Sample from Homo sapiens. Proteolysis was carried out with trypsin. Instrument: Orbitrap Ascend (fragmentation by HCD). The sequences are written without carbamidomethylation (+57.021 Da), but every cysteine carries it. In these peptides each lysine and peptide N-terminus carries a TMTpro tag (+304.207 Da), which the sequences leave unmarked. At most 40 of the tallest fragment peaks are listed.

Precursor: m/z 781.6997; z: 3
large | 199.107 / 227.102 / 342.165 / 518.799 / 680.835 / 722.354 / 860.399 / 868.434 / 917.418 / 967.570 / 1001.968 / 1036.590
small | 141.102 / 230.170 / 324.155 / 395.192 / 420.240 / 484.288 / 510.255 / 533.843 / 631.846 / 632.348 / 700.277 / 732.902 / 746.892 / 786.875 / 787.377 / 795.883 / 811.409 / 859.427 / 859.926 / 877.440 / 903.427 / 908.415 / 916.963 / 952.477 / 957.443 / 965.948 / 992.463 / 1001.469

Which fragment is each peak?
y2-H2O	227.102
y3	342.165
b10^2	917.418
b10-H3PO4^2	868.434
b4-H3PO4^2	518.799
b4-H3PO4	1036.590
b6^2	680.835
b9^2	860.399
b7-H2O^2	722.354
b3	967.570
b12^2 M+1	1001.968
b10-H2O^2	908.415
b3^2	484.288
b1	420.240
b12-H3PO4^2	952.477
b8-H3PO4^2	746.892
y3-H2O	324.155
b9-H3PO4^2	811.409
b11-H3PO4^2	916.963
b11^2	965.948
b8^2	795.883
b12^2	1001.469
b6-H3PO4^2 M+1	632.348
y4-H2O	395.192
b8-H2O^2 M+1	787.377
b12-H2O^2	992.463
b6-H3PO4^2	631.846
b8-H2O^2	786.875
y5	510.255
int PETEEN	700.277
b11-NH3^2	957.443

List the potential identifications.
DKDS(ph)PETEENPAPEP
Assignment confidence: 99%

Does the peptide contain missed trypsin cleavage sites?
1 altogether: after K2.

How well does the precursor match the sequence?
Against the calculated m/z of 781.7010, the error is -1.7 ppm.